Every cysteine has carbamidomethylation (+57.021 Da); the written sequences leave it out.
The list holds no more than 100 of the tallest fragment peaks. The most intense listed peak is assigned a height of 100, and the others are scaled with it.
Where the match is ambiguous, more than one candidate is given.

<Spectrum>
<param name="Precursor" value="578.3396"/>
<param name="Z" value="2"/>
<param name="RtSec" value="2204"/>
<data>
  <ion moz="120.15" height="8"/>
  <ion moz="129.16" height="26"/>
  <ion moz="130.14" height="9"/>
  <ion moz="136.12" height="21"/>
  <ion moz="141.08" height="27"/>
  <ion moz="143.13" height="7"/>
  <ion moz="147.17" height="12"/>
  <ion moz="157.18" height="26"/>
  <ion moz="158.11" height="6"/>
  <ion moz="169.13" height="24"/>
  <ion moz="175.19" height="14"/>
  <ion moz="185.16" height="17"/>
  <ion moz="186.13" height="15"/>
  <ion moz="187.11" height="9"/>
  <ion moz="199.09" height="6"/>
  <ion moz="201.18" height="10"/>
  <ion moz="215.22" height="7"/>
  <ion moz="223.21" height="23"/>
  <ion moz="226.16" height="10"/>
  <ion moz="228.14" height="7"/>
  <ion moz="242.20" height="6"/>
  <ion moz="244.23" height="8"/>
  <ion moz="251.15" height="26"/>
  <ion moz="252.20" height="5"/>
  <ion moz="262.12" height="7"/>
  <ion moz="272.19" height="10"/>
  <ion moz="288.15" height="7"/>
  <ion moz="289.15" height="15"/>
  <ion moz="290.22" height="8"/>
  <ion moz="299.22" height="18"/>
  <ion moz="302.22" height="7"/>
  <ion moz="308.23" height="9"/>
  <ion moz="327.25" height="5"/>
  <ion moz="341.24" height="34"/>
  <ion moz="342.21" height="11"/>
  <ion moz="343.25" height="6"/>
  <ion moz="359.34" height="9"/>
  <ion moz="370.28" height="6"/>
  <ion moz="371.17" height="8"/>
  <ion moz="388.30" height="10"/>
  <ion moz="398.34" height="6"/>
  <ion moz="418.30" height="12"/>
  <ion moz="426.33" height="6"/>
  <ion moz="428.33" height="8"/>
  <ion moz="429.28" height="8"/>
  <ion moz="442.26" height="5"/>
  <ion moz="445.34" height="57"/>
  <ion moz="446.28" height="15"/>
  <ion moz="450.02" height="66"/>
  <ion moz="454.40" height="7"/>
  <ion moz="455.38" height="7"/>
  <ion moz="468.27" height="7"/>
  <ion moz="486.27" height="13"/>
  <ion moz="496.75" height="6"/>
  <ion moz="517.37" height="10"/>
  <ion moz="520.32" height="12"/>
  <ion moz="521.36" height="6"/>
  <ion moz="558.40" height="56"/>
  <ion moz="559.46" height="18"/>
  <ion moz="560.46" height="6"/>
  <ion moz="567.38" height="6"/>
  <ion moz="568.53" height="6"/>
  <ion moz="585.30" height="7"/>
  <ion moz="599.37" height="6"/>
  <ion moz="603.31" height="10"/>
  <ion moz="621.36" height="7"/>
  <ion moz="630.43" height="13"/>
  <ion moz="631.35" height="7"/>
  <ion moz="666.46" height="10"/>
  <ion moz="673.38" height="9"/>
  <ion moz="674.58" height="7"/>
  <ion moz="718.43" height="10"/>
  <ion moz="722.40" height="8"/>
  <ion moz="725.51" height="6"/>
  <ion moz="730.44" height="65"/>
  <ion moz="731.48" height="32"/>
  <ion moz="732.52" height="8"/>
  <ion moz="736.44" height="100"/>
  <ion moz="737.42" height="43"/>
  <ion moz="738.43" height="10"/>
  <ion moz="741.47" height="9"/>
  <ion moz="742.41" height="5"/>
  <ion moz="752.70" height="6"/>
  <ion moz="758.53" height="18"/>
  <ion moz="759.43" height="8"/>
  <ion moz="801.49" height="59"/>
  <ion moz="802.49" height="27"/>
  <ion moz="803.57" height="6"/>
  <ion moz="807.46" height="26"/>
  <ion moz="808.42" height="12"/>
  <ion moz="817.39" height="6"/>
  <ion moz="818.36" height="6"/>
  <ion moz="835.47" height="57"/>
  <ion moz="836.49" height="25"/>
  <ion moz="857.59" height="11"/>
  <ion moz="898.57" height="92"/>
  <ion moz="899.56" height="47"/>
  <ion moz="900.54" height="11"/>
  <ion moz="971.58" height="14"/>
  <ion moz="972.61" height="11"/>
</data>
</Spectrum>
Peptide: ALNVQLVAAEK - good, 90%
Mods: none | Formula: C51H90N14O16 | Bond coverage: 7 of 10 | Precursor neutral mass: 1154.665 Da | Order taken from the database: A1-L2, A8-E10
Fragment assignments: 147.17: y1; 418.30: y4; 517.37: y5; 630.43: y6; 758.53: y7; 857.59: y8; 429.28: y8^2; 971.58: y9; 486.27: y9^2; 185.16: b2; 299.22: b3; 398.34: b4; 129.16: y1-18; 621.36: b6-18; 157.18: a2; 370.28: a4; 631.35: y6 13C; 759.43: y7 13C

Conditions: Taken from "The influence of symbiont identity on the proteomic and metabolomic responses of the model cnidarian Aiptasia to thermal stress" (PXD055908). The biological source of the sample is Exaiptasia diaphana. Conditions of this sample: material: host tissue fraction (symbionts removed). The sample was digested using trypsin. MS2 spectra: HCD, acquired on Orbitrap Fusion Lumos. Fragment tolerance: 0.5 m/z.